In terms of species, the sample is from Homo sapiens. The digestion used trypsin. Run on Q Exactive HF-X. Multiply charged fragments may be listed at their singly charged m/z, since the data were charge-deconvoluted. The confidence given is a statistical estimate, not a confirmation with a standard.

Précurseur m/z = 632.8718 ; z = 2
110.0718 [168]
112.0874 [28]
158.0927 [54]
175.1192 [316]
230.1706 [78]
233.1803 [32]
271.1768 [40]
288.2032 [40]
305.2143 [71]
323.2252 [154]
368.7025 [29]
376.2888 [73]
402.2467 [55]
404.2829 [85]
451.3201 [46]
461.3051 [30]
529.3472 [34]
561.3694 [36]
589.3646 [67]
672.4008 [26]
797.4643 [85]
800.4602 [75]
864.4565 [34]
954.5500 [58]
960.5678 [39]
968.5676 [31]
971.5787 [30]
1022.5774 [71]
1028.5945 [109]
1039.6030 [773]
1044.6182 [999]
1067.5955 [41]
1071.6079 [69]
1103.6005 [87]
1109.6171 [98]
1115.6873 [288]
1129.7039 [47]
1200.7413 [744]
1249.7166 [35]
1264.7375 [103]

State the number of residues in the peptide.
The peptide is 8 residues long.

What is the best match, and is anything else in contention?
#1 (tmtpro)-VGQM(ox)QILR: 99%

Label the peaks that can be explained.
- 175.1192: y1+
- 1264.7375: parent+
- 797.4643: y7-CH4SO+
- 404.2829: b1+
- 800.4602: b5-CH4SO+
- 376.2888: a1+
- 305.2143: cleaved tag
- 589.3646: b3+
- 158.0927: y1-NH3+
- 288.2032: y2+
- 271.1768: y2-NH3+
- 561.3694: a3+
- 529.3472: y4+
- 864.4565: b5+
- 461.3051: b2+
- 112.0874: imm R-NH3
- 672.4008: b4-CH4SO+

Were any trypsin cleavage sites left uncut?
No.

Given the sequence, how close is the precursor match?
Computed m/z 632.8720, giving -0.3 ppm error.